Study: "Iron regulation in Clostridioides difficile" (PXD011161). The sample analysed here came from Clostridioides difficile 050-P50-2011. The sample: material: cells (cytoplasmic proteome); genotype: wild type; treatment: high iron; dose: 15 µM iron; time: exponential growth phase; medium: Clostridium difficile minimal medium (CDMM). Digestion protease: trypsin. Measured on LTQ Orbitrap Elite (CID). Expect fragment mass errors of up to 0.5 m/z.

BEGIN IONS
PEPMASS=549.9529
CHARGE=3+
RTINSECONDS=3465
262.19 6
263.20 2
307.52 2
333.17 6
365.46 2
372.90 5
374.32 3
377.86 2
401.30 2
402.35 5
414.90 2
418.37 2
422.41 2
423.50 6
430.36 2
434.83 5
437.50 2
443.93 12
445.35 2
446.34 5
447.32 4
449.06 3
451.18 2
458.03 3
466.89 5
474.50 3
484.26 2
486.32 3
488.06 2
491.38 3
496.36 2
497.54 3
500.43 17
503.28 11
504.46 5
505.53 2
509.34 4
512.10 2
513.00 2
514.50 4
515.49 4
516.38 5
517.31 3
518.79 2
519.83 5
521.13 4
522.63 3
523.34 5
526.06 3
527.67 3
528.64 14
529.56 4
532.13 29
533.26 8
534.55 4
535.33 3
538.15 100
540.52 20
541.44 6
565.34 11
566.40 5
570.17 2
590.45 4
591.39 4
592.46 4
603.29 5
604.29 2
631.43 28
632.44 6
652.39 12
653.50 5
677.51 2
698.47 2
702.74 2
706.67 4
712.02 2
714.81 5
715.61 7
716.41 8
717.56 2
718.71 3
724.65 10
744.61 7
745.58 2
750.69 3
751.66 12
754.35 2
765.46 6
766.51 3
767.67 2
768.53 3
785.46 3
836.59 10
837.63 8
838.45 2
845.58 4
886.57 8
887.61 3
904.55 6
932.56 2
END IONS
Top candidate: LSGSEELSTLQENIK
Match confidence: 99%
Next best: none
Modified residues: none; Calculated mass: 1646.8363 Da; Mass error: +0.3 ppm; Explained intensity: 26%; Bond coverage: 10 of 14; Source protein: Chromosome partition protein Smc (smc, A0AB74R098); Location: 347-361; Species: Clostridioides difficile; Neutral mass: 1646.837 Da; Order not shown by the fragments: L1-S2, G3-S4, N13-I14
What each peak is: y3 374.32, b9-18^2 443.93, b10-18^2 500.43, y4 503.28, y4 iso1 504.46, b6 603.29, b6 iso1 604.29, y5 631.43, y5 iso1 632.44, y11^2 652.39, b7 716.41, b7 iso1 717.56, y13^2 724.65, b14^2 751.66, y7 845.58, b9-18 886.57, b9-18 iso1 887.61, b9 904.55, y8 932.56